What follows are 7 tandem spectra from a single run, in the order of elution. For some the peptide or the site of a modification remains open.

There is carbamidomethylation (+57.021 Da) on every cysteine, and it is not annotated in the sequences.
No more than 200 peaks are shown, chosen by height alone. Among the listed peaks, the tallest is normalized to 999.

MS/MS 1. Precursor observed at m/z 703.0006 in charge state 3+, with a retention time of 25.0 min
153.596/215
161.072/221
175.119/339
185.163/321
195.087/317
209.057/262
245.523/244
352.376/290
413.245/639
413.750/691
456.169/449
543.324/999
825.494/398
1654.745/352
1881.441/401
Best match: CEGHQGHVFNDGPKPTGLR selected as M+1
Estimated confidence: 0.60
Assignments:
175.119  y(1)
543.324  y(5)
825.494  y(8)
413.245  y(8)++
413.750  y(8)++ M+1

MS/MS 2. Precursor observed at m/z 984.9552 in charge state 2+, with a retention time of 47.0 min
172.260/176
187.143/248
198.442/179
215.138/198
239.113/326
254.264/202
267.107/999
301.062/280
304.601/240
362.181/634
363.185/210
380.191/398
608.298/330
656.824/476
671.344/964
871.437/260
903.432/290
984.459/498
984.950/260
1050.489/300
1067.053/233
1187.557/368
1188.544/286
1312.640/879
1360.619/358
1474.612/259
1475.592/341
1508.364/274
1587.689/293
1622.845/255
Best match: HELIDGDHFMTPSPNTR selected as M+2
Estimated confidence: 0.99
Elemental formula: C84H127N25O28S
Calculated mass: 1965.9003 Da
From protein: Putative restriction endonuclease domain-containing protein (NITMOv2_3269, A0A0K2GFC9)
Order not shown by the fragments: H1-E2, I4-D5, G6-D7, M10-T11, P12-R17
Assignments:
671.344  y(6)
903.432  y(8)
1050.489  y(9)
1187.557  y(10)
267.107  b(2)
380.191  b(3)
608.298  b(5)
362.181  b(3)-H2O
239.113  a(2)
363.185  b(3)-H2O M+1

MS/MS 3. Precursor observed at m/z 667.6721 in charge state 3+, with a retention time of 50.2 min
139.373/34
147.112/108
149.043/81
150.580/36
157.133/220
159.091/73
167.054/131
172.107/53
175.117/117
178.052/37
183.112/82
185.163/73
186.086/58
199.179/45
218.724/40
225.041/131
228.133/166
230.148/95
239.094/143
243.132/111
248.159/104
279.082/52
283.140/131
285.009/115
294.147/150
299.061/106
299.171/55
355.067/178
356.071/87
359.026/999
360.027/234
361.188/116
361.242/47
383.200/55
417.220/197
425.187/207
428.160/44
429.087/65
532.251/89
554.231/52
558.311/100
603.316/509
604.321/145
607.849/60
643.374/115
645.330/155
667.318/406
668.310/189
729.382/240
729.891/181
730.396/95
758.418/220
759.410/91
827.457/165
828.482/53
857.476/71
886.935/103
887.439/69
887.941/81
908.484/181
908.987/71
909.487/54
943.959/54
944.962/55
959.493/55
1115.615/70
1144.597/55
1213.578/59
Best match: INAEDPERFTPSPGQITK selected as M+1
Estimated confidence: 0.99
Elemental formula: C87H138N24O30
Calculated mass: 1999.0011 Da
From protein: Biotin carboxylase (accC, A0A0K2GCB2)
Order not shown by the fragments: E4-D5, P6-T10, P11-S12, P13-Q15
Assignments:
147.112  y(1)
248.159  y(2)
361.242  y(3)
643.374  y(6)
827.457  y(8)
729.382  y(13)++
886.935  y(16)++
943.959  y(17)++
228.133  b(2)
299.171  b(3)
230.148  y(2)-H2O
887.439  y(16)++ M+1
887.941  y(16)++ M+2

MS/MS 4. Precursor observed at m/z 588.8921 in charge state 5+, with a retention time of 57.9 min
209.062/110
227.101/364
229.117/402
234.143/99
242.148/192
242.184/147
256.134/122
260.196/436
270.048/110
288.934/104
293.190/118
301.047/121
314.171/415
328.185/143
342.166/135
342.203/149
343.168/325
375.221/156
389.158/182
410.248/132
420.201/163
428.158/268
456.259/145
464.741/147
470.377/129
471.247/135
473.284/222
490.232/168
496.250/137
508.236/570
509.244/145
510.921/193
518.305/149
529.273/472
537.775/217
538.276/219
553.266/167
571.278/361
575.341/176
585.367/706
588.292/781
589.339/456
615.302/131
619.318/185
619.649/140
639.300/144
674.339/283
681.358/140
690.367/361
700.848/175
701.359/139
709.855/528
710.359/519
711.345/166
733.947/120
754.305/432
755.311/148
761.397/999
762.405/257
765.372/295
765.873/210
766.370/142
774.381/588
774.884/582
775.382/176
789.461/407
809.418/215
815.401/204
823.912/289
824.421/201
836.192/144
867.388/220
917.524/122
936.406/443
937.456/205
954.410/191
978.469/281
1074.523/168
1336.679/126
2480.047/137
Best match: TLN[Deamidated]HGDDISLQVVEATTAHQQYGTGRK
Estimated confidence: 0.80
Assignments:
518.305  y(5)
681.358  y(6)
809.418  y(7)
1074.523  y(9)
537.775  y(9)++
674.339  y(12)++
709.855  y(13)++
774.381  y(14)++
823.912  y(15)++
754.305  b(7)
867.388  b(8)
954.410  b(9)
711.345  b(20)+++
615.302  y(11)-NH3++
700.848  y(13)-H2O++
701.359  y(13)-NH3++
765.372  y(14)-H2O++
815.401  y(15)-NH3++
936.406  b(9)-H2O
639.300  b(12)-NH3++
328.185  internal-VVE
538.276  y(9)++ M+1
710.359  y(13)++ M+1
755.311  b(7) M+1
765.873  y(14)-H2O++ M+1
766.370  y(14)-H2O++ M+2
774.884  y(14)++ M+1
775.382  y(14)++ M+2
824.421  y(15)++ M+1

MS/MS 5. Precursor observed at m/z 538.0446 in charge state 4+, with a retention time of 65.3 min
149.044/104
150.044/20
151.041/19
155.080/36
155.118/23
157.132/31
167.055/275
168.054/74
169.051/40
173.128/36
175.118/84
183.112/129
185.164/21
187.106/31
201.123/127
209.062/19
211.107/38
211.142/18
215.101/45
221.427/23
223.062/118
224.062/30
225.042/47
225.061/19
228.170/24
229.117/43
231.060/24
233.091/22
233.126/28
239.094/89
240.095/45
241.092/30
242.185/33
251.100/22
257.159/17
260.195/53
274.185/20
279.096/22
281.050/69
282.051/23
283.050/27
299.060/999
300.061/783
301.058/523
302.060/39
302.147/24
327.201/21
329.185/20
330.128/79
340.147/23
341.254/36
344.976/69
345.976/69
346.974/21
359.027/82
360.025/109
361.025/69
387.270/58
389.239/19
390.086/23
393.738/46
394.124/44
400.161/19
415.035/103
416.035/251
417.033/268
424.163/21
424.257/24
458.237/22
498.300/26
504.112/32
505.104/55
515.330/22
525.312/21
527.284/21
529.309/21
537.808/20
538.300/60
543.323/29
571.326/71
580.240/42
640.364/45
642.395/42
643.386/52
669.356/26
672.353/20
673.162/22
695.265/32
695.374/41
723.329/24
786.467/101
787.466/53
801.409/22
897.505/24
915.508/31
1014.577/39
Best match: VKIPGFYDDVVEPTKAEIK selected as M+1
Estimated confidence: 0.90
Elemental formula: C100H158N22O30
Calculated mass: 2147.1514 Da
From protein: Putative Peptidase M20 (NITMOv2_4593, A0A0K2GJ51)
Order not shown by the fragments: V1-K2, P4-F6, D8-V10, P13-A16, I18-K19
Assignments:
260.195  y(2)
389.239  y(3)
786.467  y(7)
393.738  y(7)++
915.508  y(8)
1014.577  y(9)
672.353  y(12)++
228.170  b(2)
341.254  b(3)
642.395  b(6)
242.185  y(2)-H2O
897.505  y(8)-H2O
211.142  b(2)-NH3
787.466  y(7) M+1

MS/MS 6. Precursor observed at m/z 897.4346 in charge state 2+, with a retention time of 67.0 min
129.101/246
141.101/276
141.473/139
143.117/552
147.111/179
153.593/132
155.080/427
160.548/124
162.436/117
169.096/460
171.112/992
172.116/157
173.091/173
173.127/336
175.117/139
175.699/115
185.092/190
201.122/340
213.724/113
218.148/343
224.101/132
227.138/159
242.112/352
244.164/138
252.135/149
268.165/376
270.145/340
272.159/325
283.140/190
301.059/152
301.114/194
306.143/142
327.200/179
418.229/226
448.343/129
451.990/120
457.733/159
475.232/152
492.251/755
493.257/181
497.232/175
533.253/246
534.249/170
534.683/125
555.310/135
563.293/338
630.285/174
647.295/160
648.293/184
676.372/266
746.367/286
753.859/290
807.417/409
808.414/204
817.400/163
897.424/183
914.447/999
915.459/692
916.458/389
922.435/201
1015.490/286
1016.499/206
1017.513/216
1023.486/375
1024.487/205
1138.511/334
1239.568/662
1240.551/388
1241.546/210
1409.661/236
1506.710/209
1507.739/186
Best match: TVSPGLTDTDMLAPGYR
Estimated confidence: 0.99
Elemental formula: C77H124N20O27S
Calculated mass: 1792.8665 Da
From protein: Putative oxidoreductase (NITMOv2_0018, A0A0K2G7A5)
Order not shown by the fragments: T1-V2, G5-L6, P14-Y16
Assignments:
175.117  y(1)
492.251  y(4)
563.293  y(5)
676.372  y(6)
807.417  y(7)
922.435  y(8)
1023.486  y(9)
1138.511  y(10)
1239.568  y(11)
1409.661  y(13)
1506.710  y(14)
753.859  y(14)++
201.122  b(2)
555.310  b(6)
475.232  y(4)-NH3
270.145  b(3)-H2O
173.127  a(2)
224.101  internal-SPG-H2O
242.112  internal-SPG
268.165  internal-PGL
272.159  internal-GLT
493.257  y(4) M+1
808.414  y(7) M+1
1024.487  y(9) M+1

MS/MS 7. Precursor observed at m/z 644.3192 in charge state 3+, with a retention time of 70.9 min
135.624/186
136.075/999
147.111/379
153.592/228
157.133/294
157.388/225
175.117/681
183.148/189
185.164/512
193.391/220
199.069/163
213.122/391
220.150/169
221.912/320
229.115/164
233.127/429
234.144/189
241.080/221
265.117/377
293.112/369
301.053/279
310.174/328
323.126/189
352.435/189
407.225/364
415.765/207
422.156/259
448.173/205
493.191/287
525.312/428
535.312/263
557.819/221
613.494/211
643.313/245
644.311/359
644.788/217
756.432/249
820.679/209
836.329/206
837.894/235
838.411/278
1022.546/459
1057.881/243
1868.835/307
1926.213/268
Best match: YEEASTNLPYNLSTLSK selected as M+1
Estimated confidence: 0.90
Elemental formula: C85H132N20O31
Calculated mass: 1928.9367 Da
From protein: TonB-dependent receptor (NITMOv2_1614, A0A0K2GAR6)
Order not shown by the fragments: Y1-E2, S5-L8, P9-L12, S13-L15
Assignments:
147.111  y(1)
234.144  y(2)
535.312  y(5)
1022.546  y(9)
293.112  b(2)
422.156  b(3)
493.191  b(4)
265.117  a(2)
136.075  Y immonium

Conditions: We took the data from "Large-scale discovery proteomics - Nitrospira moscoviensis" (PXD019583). This one is from Nitrospira moscoviensis. Experimental condition: run type: fraction series; strain: M-1; genome: NZ_CP011801.1; material: cells; medium: NOB mineral salts medium with nitrite; setting: membrane bioreactor, steady state; extract: soluble protein fraction, high pH reversed-phase fractionated; fraction: high pH fraction 4. Protein digestion was performed with trypsin. The instrument used was Q Exactive.